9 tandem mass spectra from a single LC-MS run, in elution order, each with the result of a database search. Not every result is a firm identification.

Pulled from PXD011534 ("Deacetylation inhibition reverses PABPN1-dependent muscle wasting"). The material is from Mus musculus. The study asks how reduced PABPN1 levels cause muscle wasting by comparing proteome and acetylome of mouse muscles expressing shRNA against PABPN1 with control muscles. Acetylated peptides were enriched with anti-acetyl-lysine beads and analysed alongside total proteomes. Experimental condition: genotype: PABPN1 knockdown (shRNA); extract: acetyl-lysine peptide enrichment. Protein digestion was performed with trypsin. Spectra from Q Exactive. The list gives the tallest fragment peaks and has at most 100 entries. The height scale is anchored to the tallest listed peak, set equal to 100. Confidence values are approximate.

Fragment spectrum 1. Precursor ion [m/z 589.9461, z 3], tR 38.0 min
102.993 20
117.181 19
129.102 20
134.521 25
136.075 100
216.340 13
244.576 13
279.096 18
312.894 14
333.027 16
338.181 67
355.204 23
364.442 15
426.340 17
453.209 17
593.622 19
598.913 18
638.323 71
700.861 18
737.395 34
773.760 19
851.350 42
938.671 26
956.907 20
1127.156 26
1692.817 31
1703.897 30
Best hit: ITHTGQVYDEK(+42.01)DYR as its M+1 isotope
Confidence: 0.80
Neutral mass: 1766.816 Da (M+1 peak)
Marked peaks:
Y immonium	136.075
b(6)	638.323
y(2)	338.181
b(7)	737.395
y(3)	453.209

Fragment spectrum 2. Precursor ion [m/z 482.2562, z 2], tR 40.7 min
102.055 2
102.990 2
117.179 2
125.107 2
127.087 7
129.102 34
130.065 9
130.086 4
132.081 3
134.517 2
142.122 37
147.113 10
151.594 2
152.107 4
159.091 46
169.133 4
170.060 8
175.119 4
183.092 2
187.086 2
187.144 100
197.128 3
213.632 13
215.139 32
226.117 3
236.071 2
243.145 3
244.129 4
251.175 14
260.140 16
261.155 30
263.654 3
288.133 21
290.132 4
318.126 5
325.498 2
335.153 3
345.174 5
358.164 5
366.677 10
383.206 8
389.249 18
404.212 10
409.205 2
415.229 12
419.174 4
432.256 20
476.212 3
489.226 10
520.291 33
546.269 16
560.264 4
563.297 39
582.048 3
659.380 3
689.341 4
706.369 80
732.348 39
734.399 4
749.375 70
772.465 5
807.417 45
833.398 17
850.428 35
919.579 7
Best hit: ITWMK(+43.01)NK
Confidence: 0.90
Formula: C43H70N12O11S; Intensity explained: 62%; Cleavages seen: 6 of 6; From protein: Myosin-binding protein C, slow-type (Mybpc1, A0A571BEN1); Protein's organism: Mus musculus; Neutral mass: 962.498 Da; Order not fixed by the main ion series: none
Marked peaks:
a(2)	187.144
y(5)	749.375
W immonium	159.091
y(4)	563.297
y(5)-NH3	732.348
y(6)	850.428
y(1)-H2O	129.102
b(2)	215.139
y(2)	261.155
int. TW	288.133
y(3)	432.256
y(6)-NH3	833.398
y(4)-NH3	546.269
int. TW-CO	260.140
y(3)-NH3	415.229
y(5)-NH3++	366.677
y(1)	147.113
int. WMK(+43.01)	489.226
b(3)-H2O	383.206
int. WM	318.126
int. TWM	419.174
y(1)-NH3	130.086
y(2)-NH3	244.129
int. WM-CO	290.132
b(2)-H2O	197.128
y(2)-H2O	243.145
b(6)++	409.205

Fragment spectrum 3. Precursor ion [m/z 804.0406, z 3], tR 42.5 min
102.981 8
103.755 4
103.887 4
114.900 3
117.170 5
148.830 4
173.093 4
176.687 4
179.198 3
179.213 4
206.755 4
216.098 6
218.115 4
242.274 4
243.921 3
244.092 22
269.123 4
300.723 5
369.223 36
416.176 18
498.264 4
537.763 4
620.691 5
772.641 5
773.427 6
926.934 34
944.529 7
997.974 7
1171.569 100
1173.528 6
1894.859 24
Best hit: ATNEVGSDTC(+57.02)AC(+57.02)TVK(+42.01)FKEPPR as its M+1 isotope
Confidence: 0.85
Next best: ATNEVGSDTC(+57.02)AC(+57.02)TVKFK(+42.01)EPPR as its M+1 isotope (0.05)
These differ only in where the modification sits.
Formula: C100H161N29O36S2; Intensity explained: 27%; Cleavages seen: 6 of 20; From protein: Titin (Ttn, A2ASS6); Protein's organism: Mus musculus; Neutral mass: 2409.100 Da (M+1 peak); Order not fixed by the main ion series: A1-T2, N3-E4, G6-K15, F16-K17, P19-R21
Marked peaks, taking the likeliest candidate:
y(3)	369.223
y(16)	1894.859
b(4)	416.176
y(6)	773.427
y(4)	498.264
b(3)-H2O	269.123
b(2)	173.093

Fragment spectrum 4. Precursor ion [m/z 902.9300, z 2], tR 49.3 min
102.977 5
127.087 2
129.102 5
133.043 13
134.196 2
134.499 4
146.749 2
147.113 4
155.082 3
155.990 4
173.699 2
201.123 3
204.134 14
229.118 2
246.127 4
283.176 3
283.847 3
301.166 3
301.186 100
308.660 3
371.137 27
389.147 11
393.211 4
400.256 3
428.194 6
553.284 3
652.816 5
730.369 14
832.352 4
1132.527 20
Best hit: EVC(+57.02)LK(+42.01)C(+57.02)EISENVPGK as its M+1 isotope
Confidence: 0.99
Formula: C75H126N20O27S2; Intensity explained: 81%; Cleavages seen: 8 of 14; From protein: Myosin-binding protein C, slow-type (Mybpc1, A0A571BEN1); Protein's organism: Mus musculus; Neutral mass: 1803.845 Da (M+1 peak); Order not fixed by the main ion series: E1-V2, L4-K5, C6-I8, S9-N11
Marked peaks:
y(3)	301.186
b(3)-H2O	371.137
y(10)	1132.527
y(2)	204.134
y(7)	730.369
C(cam) immonium	133.043
b(3)	389.147
y(1)-H2O	129.102
y(1)	147.113
y(3)-H2O	283.176
y(4)	400.256
a(2)	201.123
int. PG	155.082
b(2)	229.118
int. PG-CO	127.087

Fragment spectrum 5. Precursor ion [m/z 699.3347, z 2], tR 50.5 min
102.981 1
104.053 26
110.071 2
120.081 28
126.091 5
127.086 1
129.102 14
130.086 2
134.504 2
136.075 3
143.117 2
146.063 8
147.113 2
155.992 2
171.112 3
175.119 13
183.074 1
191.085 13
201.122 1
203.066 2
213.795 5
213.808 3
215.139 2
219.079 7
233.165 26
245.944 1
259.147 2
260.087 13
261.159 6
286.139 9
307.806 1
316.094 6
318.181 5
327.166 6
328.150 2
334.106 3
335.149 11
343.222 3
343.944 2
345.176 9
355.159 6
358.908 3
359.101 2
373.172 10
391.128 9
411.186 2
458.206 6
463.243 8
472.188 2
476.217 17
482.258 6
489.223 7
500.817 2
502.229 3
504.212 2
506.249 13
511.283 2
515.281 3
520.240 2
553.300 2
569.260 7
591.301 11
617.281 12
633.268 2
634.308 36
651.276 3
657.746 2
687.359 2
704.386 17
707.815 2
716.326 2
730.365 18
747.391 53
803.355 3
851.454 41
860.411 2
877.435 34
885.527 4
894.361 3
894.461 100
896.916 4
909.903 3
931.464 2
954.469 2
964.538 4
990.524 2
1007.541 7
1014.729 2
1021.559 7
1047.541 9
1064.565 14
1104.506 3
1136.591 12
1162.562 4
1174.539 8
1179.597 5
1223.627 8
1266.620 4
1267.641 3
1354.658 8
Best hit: MSDGLFLQK(+43.01)C(+57.02)R
Confidence: 0.90
Formula: C58H96N18O18S2; Intensity explained: 65%; Cleavages seen: 10 of 10; From protein: Isocitrate dehydrogenase [NAD] subunit alpha, mitochondrial (Idh3a, Q9D6R2); Protein's organism: Mus musculus; Neutral mass: 1396.655 Da; Order not fixed by the main ion series: none
Marked peaks:
y(6)	894.461
y(5)	747.391
y(4)	634.308
y(6)-NH3	877.435
F immonium	120.081
M immonium	104.053
int. LF-CO	233.165
y(5)-NH3	730.365
a(5)	476.217
y(8)	1064.565
y(3)	506.249
a(2)	191.085
y(1)	175.119
int. SDG	260.087
y(4)-NH3	617.281
y(2)	335.149
int. SDGL	373.172
b(4)	391.128
y(8)-NH3	1047.541
int. DGL	286.139
b(2)	219.079
y(7)	1007.541
y(3)-NH3	489.223
b(3)-H2O	316.094
int. LF	261.159
int. GLF	318.181
y(9)	1179.597
y(10)	1266.620
y(9)-NH3	1162.562
b(3)	334.106
b(6)	651.276
int. GL	171.112
b(5)	504.212
int. GL-CO	143.117
y(7)-NH3	990.524
b(6)-H2O	633.268
int. SD	203.066

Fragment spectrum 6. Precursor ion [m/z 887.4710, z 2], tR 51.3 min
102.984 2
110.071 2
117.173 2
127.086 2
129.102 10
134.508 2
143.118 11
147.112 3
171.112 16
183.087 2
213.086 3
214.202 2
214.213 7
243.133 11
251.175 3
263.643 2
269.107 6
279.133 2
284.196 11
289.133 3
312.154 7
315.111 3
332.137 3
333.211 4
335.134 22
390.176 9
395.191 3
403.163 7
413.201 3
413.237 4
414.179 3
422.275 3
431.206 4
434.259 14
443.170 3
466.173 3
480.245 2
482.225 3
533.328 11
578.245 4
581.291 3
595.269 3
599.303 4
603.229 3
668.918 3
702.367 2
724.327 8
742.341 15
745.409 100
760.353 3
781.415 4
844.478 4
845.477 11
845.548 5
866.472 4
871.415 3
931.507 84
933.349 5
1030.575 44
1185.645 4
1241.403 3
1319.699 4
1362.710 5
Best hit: AVLEC(+57.02)K(+42.01)VSVPDVTSVK as its M+1 isotope
Confidence: 0.99
Formula: C77H133N19O26S; Intensity explained: 67%; Cleavages seen: 11 of 15; From protein: Titin (Ttn, A2ASS6); Protein's organism: Mus musculus; Neutral mass: 1772.927 Da (M+1 peak); Order not fixed by the main ion series: A1-V2, C5-K6, P10-D11, S14-V15
Marked peaks:
y(7)	745.409
y(9)	931.507
y(10)	1030.575
b(2)	171.112
y(4)	434.259
y(8) 13C	845.477
y(5)	533.328
int. LE	243.133
b(3)	284.196
a(2)	143.118
y(1)-H2O	129.102
int. VPD	312.154
int. LEC(+57.02)	403.163
y(8)	844.478
int. PDVTSV	599.303
y(3)	333.211
b(4)	413.237
y(1)	147.112
int. PDVT	413.201
int. PD	213.086

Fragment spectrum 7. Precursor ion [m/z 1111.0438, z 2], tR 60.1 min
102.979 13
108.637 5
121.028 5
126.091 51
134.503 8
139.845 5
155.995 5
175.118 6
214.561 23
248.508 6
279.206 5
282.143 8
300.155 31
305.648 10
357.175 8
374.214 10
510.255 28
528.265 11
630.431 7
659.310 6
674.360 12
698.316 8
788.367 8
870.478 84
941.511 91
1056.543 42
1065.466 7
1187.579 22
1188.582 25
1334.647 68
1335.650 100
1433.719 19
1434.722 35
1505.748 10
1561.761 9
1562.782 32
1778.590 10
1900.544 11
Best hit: EVEK(+42.01)MGAVFMDAPVSGGVGAAR as its M+1 isotope
Confidence: 0.99
Formula: C95H154N26O31S2; Intensity explained: 79%; Cleavages seen: 11 of 21; From protein: 3-hydroxyisobutyrate dehydrogenase, mitochondrial (Hibadh, Q99L13); Protein's organism: Mus musculus; Neutral mass: 2220.073 Da (M+1 peak); Order not fixed by the main ion series: E1-K4, G6-A7, P13-V14, S15-V18, G19-A21
Marked peaks:
y(14) 13C	1335.650
y(11)	941.511
y(10)	870.478
y(14)	1334.647
K(ac)-NH3 immonium	126.091
y(12)	1056.543
y(15) 13C	1434.722
int. EK(+42.01)	300.155
b(4)-H2O	510.255
y(13) 13C	1188.582
y(13)	1187.579
y(15)	1433.719
y(8)	674.360
b(4)	528.265
y(4)	374.214
y(17)	1561.761
b(6)-H2O	698.316
int. EK(+42.01)-H2O	282.143
b(5)	659.310
y(1)	175.118

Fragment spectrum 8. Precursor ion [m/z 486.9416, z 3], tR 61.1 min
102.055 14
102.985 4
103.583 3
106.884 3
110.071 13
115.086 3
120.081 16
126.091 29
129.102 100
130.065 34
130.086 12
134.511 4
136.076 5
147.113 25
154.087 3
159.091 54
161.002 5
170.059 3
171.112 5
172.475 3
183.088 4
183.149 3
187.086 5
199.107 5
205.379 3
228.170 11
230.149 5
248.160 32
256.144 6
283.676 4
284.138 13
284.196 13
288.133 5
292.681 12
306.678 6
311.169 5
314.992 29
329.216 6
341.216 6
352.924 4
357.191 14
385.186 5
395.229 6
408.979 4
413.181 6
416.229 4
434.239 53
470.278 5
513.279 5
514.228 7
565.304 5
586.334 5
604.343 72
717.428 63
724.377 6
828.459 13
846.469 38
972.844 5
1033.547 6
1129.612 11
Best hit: VKTPWELK(+42.01)WTK as its M+1 isotope
Confidence: 0.99
Formula: C71H108N16O17; Intensity explained: 75%; Cleavages seen: 8 of 10; Neutral mass: 1457.803 Da (M+1 peak); Order not fixed by the main ion series: V1-K2, P4-W5
Marked peaks:
y(1)-H2O	129.102
y(4)	604.343
y(5)	717.428
W immonium	159.091
y(3)	434.239
y(6)	846.469
y(2)	248.160
K(ac)-NH3 immonium	126.091
y(1)	147.113
E immonium	102.055
int. K(+42.01)W	357.191
y(6)-H2O	828.459
int. LK(+42.01)	284.196
int. PW	284.138
y(1)-NH3	130.086
b(2)	228.170
int. TPWE	514.228
int. PW-CO	256.144
int. PWE	413.181
b(5)++	306.678
b(3)	329.216
int. KTPW	513.279
y(2)-H2O	230.149
y(8)++	565.304
int. LK(+42.01)W	470.278
y(4)-H2O	586.334
int. TP	199.107
int. WT	288.133
int. TP-CO	171.112
int. TPW	385.186
y(3)-H2O	416.229

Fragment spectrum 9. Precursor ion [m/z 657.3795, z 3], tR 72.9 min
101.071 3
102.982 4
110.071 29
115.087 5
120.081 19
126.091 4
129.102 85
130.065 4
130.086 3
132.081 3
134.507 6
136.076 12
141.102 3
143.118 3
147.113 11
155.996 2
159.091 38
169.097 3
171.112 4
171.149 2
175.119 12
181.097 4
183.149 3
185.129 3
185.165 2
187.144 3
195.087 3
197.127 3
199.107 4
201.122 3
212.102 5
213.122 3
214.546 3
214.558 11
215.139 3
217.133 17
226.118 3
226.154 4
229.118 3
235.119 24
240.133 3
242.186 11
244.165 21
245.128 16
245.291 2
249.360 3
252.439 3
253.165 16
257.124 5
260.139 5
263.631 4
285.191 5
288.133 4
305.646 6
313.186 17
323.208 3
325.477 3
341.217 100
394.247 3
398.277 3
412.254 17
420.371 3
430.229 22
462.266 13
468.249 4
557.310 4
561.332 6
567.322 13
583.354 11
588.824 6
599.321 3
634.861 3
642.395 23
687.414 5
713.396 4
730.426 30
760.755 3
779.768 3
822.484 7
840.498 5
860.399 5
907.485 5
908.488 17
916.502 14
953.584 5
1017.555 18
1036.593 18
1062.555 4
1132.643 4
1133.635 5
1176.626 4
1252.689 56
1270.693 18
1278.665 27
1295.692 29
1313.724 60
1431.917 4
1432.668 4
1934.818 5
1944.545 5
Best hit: IKGVPFPTLTWFK(+43.01)APPK
Confidence: 0.90
Formula: C98H148N22O21; Intensity explained: 44%; Cleavages seen: 12 of 16; From protein: Titin (Ttn, A2ASS6); Protein's organism: Mus musculus; Neutral mass: 1969.117 Da; Order not fixed by the main ion series: I1-K2, G3-V4, P5-F6, P7-T8
Marked peaks:
y(3)	341.217
y(1)-H2O	129.102
W immonium	159.091
y(6)	730.426
b(6)	642.395
y(2)	244.165
F immonium	120.081
y(8)	1017.555
y(4)	412.254
b(6)-NH3++	313.186
y(7)	916.502
y(1)	147.113
y(5)	583.354
b(2)	242.186
b(8)-H2O	822.484
b(9)	953.584
b(8)	840.498
int. KGV	285.191
y(9)-NH3++	557.310
y(3)++	171.112
y(6)-NH3	713.396
y(2)-H2O	226.154
y(4)-H2O	394.247
int. PTLTW	599.321
b(3)-H2O++	141.102
y(3)-H2O	323.208
y(1)-NH3	130.086
b(4)	398.277